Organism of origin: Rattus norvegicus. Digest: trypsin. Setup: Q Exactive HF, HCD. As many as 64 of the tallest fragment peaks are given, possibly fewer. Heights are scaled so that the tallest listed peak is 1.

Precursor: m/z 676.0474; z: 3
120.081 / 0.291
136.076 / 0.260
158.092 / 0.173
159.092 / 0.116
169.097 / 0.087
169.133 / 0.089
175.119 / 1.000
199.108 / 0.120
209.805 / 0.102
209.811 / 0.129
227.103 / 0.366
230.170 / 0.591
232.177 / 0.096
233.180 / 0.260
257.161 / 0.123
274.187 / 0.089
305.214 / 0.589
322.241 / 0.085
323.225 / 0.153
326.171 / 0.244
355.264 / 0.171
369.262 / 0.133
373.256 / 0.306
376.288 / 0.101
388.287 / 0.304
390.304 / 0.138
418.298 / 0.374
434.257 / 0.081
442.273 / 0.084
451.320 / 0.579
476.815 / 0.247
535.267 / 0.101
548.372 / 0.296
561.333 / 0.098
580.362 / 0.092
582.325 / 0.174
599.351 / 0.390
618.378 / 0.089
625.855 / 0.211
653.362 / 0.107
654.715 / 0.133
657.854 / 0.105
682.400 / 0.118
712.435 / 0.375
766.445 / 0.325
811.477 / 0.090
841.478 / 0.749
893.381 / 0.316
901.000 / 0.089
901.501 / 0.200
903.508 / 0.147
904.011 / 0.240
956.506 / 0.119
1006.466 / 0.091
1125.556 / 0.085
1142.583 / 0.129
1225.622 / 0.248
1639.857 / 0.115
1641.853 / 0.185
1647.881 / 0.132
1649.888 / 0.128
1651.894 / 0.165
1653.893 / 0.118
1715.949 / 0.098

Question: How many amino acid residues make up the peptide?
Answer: It has 11 residues.

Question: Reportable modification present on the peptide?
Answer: Yes. To report: a TMTpro tag on the N-terminus, a TMTpro tag on K1 and oxidation on M2.

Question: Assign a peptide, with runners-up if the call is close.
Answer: (tmtpro)-K(tmtpro)M(ox)WDELPEVVR 0.99

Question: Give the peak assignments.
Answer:
m/z 175.119: y(1)
m/z 841.478: y(7)
m/z 305.214: tag ion
m/z 599.351: y(5)
m/z 712.435: y(6)
m/z 373.256: y(3)
m/z 1225.622: y(10)-64
m/z 326.171: PEV internal
m/z 582.325: y(5)-17
m/z 158.092: y(1)-17
m/z 369.262: b(1)^2
m/z 654.715: prec-64^3
m/z 1142.583: y(9)
m/z 257.161: y(2)-17
m/z 956.506: y(8)
m/z 1653.893: b(8)
m/z 159.092: Imm-W
m/z 657.854: b(5)^2
m/z 274.187: y(2)
m/z 1125.556: y(9)-17